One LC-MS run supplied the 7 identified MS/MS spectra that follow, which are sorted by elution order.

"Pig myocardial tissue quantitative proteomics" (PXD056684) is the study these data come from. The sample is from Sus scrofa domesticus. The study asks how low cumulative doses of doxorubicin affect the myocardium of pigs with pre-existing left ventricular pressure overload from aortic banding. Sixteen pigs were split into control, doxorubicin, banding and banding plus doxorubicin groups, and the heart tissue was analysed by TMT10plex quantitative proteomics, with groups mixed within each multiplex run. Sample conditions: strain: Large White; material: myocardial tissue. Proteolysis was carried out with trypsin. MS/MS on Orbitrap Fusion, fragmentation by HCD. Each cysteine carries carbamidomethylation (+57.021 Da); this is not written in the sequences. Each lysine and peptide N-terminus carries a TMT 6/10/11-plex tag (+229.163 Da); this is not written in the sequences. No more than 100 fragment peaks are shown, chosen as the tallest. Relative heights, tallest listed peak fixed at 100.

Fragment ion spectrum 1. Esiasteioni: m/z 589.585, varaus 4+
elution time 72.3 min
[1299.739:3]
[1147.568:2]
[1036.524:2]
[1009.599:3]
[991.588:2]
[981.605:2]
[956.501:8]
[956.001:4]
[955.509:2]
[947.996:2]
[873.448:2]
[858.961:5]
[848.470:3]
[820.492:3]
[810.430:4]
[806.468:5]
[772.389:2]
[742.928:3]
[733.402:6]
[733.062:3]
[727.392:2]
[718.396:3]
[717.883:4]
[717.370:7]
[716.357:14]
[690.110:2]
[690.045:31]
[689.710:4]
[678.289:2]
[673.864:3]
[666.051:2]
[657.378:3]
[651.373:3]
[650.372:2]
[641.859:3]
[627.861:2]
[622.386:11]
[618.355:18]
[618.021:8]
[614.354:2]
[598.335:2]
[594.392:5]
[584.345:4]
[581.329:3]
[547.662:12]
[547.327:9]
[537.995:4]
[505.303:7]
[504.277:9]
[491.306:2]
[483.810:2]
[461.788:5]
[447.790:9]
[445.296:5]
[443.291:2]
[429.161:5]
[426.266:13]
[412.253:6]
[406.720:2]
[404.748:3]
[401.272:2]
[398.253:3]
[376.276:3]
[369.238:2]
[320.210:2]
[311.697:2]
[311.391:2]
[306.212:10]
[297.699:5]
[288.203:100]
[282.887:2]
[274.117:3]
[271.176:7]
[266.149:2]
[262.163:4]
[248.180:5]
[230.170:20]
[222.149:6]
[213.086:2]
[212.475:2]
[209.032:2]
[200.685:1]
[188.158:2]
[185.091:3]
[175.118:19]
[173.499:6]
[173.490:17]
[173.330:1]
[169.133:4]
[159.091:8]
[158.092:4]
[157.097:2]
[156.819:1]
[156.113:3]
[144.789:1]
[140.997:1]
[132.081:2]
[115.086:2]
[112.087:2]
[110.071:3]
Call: GRPVPSVSWSKPDTDLR
How sure: secure, 99%
Also possible: -
Theoretical neutral mass: 2354.3112 Da
Fragment annotation: 112.087 is imm R-17, 157.097 is internal PS-28, 158.092 is y1-17, 159.091 is imm W, 175.118 is y1, 185.091 is internal PS, 213.086 is internal PD, 222.149 is b2(2+), 230.170 is intact tag, 262.163 is b3-17(2+), 271.176 is y2-17, 274.117 is internal SW, 288.203 is y2, 311.697 is b4-17(2+), 320.210 is b4(2+), 412.253 is b6(2+), 426.266 is b2-17, 429.161 is internal PDTD, 443.291 is b2, 445.296 is internal SK, 461.788 is b7(2+), 504.277 is y4, 505.303 is b8(2+), 547.327 is b11(3+), 547.662 is b11(3+) M+1, 618.021 is b13(3+), 622.386 is b4-17, 641.859 is b10(2+), 657.378 is internal SKPD, 673.864 is y9(2+), 690.045 is b15(3+), 716.357 is y6, 806.468 is b6-17, 810.430 is y12(2+), 820.492 is b11(2+), 858.961 is y13(2+), 981.605 is a8, 991.588 is b8-18, 1009.599 is b8

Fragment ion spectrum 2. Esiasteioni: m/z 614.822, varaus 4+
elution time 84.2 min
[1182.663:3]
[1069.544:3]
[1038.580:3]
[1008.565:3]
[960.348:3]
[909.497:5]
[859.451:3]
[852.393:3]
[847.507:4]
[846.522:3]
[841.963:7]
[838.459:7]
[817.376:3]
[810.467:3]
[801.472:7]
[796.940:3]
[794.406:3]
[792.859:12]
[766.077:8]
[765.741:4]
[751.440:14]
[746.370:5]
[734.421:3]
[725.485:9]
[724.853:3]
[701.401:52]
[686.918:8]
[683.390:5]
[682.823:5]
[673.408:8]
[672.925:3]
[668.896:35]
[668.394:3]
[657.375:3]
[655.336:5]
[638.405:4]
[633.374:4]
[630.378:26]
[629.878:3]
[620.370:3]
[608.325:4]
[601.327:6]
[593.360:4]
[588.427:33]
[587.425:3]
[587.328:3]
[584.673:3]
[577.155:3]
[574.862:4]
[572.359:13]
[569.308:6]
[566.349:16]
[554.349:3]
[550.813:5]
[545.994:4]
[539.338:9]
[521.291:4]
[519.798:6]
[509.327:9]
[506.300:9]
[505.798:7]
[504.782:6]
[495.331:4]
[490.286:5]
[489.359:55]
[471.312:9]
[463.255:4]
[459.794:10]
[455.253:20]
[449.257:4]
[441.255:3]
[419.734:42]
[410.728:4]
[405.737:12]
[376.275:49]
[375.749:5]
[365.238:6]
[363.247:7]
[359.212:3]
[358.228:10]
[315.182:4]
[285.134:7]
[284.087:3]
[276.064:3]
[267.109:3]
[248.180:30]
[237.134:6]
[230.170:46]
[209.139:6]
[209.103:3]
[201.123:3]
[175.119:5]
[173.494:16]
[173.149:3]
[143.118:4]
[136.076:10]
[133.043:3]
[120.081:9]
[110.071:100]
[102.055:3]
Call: QLTEHAVEGDCDFHVLK
How sure: secure, 99%
Also possible: -
Theoretical neutral mass: 2455.2571 Da
Fragment annotation: 102.055 is imm E, 110.071 is imm H, 120.081 is imm F, 133.043 is imm C(cam), 209.103 is internal HA, 209.139 is internal HV-28, 230.170 is intact tag, 237.134 is internal HV, 267.109 is internal EH, 276.064 is internal DC, 285.134 is internal FH, 358.228 is b1, 363.247 is y4(2+), 376.275 is y1, 410.728 is b5-18(2+), 419.734 is b5(2+), 455.253 is b6(2+), 471.312 is b2, 489.359 is y2, 504.782 is b7(2+), 554.349 is b3-18, 569.308 is b8(2+), 572.359 is b3, 588.427 is y3, 655.336 is b10(2+), 673.408 is a4, 683.390 is b4-18, 701.401 is b4, 724.853 is y10(2+), 725.485 is y4, 792.859 is b12(2+), 810.467 is a5, 838.459 is b5, 909.497 is b6, 1008.565 is b7

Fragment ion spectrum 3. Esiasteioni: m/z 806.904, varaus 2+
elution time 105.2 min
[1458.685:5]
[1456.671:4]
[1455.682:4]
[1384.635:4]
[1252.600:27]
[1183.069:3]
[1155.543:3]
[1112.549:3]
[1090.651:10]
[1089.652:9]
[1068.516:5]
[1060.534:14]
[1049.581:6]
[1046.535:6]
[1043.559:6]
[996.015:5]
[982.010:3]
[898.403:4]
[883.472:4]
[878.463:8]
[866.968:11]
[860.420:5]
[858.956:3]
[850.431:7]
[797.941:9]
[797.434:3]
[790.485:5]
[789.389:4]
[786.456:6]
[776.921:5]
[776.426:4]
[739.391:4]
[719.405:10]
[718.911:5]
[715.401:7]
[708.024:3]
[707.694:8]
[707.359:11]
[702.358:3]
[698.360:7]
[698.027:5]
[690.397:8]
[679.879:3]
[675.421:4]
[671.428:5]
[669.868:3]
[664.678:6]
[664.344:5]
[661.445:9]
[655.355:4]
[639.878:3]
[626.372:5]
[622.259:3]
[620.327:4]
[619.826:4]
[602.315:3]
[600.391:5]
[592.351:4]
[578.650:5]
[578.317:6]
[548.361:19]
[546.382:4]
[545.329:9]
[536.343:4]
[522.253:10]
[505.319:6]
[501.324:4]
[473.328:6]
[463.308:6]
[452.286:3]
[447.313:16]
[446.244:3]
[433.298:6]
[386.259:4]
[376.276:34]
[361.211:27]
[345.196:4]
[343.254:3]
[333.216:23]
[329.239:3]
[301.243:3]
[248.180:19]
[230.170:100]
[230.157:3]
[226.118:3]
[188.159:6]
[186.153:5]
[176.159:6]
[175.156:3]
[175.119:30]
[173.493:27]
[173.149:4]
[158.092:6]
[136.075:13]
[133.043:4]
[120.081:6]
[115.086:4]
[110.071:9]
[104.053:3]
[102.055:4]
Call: MPSGLYLGTCER
How sure: secure, 99%
Also possible: -
Theoretical neutral mass: 1611.7952 Da
Fragment annotation: 102.055 is imm E, 104.053 is imm M, 133.043 is imm C(cam), 136.075 is imm Y, 158.092 is y1-17, 175.119 is y1, 230.170 is intact tag, 333.216 is a1, 361.211 is b1, 602.315 is b4, 622.259 is y5, 715.401 is b5, 878.463 is b6, 898.403 is y7, 1068.516 is y9, 1155.543 is y10, 1252.600 is y11

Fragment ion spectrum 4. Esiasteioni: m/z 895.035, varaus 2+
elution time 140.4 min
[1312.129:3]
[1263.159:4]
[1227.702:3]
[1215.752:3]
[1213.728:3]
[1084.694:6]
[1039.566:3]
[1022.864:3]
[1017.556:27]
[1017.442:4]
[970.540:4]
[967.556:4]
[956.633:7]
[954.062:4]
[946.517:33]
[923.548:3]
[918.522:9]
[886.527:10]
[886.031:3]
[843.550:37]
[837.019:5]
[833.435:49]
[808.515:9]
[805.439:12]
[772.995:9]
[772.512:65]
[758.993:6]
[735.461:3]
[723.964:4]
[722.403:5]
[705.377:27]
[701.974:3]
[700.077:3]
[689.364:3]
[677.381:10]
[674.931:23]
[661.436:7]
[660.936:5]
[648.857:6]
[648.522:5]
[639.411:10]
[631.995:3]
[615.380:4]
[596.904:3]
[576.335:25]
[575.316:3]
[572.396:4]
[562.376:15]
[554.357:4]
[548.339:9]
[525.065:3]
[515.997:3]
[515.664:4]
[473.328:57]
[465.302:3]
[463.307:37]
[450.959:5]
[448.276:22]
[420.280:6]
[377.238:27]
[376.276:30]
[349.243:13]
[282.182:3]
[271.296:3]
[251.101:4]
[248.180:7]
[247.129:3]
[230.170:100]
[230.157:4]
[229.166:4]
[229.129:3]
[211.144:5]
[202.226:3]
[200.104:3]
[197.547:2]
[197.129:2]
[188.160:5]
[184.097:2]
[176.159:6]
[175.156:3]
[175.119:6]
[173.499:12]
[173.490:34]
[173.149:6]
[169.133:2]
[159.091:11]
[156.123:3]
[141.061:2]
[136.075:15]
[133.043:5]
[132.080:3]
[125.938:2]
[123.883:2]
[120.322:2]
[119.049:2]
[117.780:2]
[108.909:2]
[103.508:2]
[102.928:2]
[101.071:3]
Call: FAQEQIAPLVSK
How sure: secure, 99%
Also possible: -
Theoretical neutral mass: 1788.0551 Da
Fragment annotation: 101.071 is imm Q, 200.104 is internal AQ, 211.144 is internal PL, 230.170 is intact tag, 282.182 is internal IAP, 349.243 is a1, 376.276 is y1, 377.238 is b1, 420.280 is a2, 448.276 is b2, 463.307 is y2, 548.339 is a3, 562.376 is y3, 576.335 is b3, 677.381 is a4, 705.377 is b4, 772.512 is y5, 805.439 is a5, 833.435 is b5, 843.550 is y6, 886.031 is parent-18(2+), 886.527 is parent-17(2+), 918.522 is a6, 946.517 is b6, 956.633 is y7, 1017.556 is b7, 1084.694 is y8, 1213.728 is y9, 1227.702 is b9

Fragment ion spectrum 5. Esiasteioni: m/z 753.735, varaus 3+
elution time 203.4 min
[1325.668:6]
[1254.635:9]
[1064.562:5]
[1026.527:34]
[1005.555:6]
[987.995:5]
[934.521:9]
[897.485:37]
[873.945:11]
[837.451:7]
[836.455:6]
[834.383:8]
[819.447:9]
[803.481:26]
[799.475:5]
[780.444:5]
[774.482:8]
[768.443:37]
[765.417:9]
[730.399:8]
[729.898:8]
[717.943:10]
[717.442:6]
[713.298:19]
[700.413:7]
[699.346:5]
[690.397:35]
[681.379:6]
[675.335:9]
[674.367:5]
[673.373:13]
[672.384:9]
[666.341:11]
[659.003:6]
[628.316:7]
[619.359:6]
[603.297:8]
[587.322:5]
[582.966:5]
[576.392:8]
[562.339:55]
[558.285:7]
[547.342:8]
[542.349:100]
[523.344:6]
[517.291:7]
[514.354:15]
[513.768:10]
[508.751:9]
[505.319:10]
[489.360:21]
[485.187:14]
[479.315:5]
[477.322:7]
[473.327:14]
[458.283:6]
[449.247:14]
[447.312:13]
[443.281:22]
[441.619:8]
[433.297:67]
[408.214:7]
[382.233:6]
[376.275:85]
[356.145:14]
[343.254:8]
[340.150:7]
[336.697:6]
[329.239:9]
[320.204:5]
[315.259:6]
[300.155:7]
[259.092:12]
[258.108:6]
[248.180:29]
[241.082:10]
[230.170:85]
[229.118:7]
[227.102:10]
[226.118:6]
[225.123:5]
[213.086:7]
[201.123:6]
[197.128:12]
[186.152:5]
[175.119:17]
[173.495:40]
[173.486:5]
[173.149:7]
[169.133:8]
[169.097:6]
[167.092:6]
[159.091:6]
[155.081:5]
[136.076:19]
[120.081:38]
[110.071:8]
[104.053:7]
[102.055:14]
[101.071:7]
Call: VNVPEEELDAMLQEGK
How sure: secure, 99%
Also possible: -
Theoretical neutral mass: 2258.1870 Da
Fragment annotation: 101.071 is imm Q, 102.055 is imm E, 104.053 is imm M, 169.133 is internal VP-28, 197.128 is internal VP, 201.123 is internal LD-28, 227.102 is internal PE, 229.118 is internal LD, 230.170 is intact tag, 241.082 is internal EE-18, 258.108 is internal QE, 259.092 is internal EE, 300.155 is internal LDA, 329.239 is b1, 336.697 is y4-18(2+), 356.145 is internal PEE, 376.275 is y1, 433.297 is y2, 443.281 is b2, 485.187 is internal PEEE, 514.354 is a3, 542.349 is b3, 562.339 is y3, 672.384 is y4-18, 673.373 is y4-17, 690.397 is y4, 713.298 is internal PEEELD, 768.443 is b5, 803.481 is y5, 897.485 is b6, 934.521 is y6, 1005.555 is y7, 1026.527 is b7, 1254.635 is b9, 1325.668 is b10

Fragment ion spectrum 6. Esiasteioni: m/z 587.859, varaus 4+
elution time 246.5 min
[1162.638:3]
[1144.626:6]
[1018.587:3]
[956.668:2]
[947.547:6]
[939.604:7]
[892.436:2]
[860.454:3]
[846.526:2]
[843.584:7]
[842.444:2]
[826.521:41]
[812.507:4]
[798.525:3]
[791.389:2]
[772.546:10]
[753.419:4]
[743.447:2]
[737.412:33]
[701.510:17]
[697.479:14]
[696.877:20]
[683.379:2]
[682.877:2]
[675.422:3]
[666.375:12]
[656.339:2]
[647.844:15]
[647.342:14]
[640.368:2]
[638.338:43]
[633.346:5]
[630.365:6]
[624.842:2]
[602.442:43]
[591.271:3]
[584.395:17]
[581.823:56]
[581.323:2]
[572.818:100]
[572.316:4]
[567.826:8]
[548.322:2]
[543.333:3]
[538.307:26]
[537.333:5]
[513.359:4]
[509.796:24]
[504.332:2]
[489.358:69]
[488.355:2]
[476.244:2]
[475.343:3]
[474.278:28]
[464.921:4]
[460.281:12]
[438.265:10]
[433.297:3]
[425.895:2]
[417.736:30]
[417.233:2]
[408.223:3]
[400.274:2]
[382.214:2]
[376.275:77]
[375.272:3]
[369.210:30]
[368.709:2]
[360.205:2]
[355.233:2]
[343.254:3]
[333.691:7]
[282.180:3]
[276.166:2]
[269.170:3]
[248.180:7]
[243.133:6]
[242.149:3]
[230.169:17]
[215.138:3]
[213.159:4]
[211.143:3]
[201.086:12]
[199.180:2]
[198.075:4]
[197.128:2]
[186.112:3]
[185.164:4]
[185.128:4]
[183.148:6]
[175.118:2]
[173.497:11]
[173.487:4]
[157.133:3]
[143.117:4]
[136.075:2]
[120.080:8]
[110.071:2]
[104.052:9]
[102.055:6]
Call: AHVEAPIAGSMVLAAVLLK
How sure: secure, 99%
Also possible: -
Theoretical neutral mass: 2347.4067 Da
Fragment annotation: 102.055 is imm E, 104.052 is imm M, 110.071 is imm H, 157.133 is internal IA-28, 183.148 is internal PI-28, 185.128 is internal IA, 185.164 is internal VL-28, 201.086 is internal EA, 211.143 is internal PI, 213.159 is internal VL, 230.169 is intact tag, 242.149 is internal IAG, 269.170 is b3(2+), 282.180 is internal API, 333.691 is b4(2+), 355.233 is internal VLAA, 360.205 is b5-18(2+), 369.210 is b5(2+), 376.275 is y1, 417.736 is b6(2+), 438.265 is b2, 474.278 is b7(2+), 489.358 is y2, 509.796 is b8(2+), 537.333 is b3, 538.307 is b9(2+), 572.818 is b10-18(2+), 581.823 is b10(2+), 602.442 is y3, 638.338 is b11-18(2+), 647.342 is b11(2+), 647.844 is b11(2+) M+1, 666.375 is b4, 696.877 is b12(2+), 701.510 is y4, 737.412 is b5, 753.419 is b13(2+), 772.546 is y5, 843.584 is y6, 947.547 is b7, 956.668 is y7, 1018.587 is b8, 1144.626 is b10-18, 1162.638 is b10

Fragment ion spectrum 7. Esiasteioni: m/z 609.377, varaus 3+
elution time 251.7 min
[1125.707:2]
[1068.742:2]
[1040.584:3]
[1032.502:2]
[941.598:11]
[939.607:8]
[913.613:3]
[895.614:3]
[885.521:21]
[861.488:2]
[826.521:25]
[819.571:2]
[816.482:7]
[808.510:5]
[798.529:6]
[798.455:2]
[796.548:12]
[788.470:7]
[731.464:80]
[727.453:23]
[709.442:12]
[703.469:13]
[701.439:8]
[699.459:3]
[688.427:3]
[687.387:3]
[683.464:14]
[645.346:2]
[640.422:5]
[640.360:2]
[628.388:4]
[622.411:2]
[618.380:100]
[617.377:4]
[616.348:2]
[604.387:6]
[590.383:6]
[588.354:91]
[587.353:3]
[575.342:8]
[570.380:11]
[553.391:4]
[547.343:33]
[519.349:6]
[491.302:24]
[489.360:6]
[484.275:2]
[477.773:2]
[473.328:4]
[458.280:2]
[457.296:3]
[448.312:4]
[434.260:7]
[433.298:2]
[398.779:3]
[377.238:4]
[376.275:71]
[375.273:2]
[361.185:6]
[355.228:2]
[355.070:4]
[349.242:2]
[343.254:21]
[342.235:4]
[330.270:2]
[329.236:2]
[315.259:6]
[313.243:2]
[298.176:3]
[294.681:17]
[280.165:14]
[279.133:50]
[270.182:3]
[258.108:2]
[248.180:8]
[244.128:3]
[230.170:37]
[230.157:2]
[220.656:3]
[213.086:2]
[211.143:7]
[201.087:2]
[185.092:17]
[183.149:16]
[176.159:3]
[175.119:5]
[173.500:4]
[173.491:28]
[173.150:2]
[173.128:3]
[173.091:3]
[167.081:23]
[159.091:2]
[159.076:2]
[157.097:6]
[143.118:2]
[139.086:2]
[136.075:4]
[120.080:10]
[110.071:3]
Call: FGLAIPIPSLPDK
How sure: secure, 99%
Also possible: -
Theoretical neutral mass: 1825.1119 Da
Fragment annotation: 120.080 is imm F, 157.097 is internal PS-28, 167.081 is internal PS-18, 183.149 is internal IP-28, 185.092 is internal PS, 211.143 is internal IP, 213.086 is internal PD, 230.170 is intact tag, 280.165 is internal IPS-18, 294.681 is y3(2+), 298.176 is internal IPS, 349.242 is a1, 376.275 is y1, 377.238 is b1, 434.260 is b2, 491.302 is y2, 519.349 is a3, 547.343 is b3, 588.354 is y3, 590.383 is a4, 618.380 is b4, 688.427 is y11-17(2+), 701.439 is y4, 703.469 is a5, 731.464 is b5, 788.470 is y5, 885.521 is y6, 941.598 is b7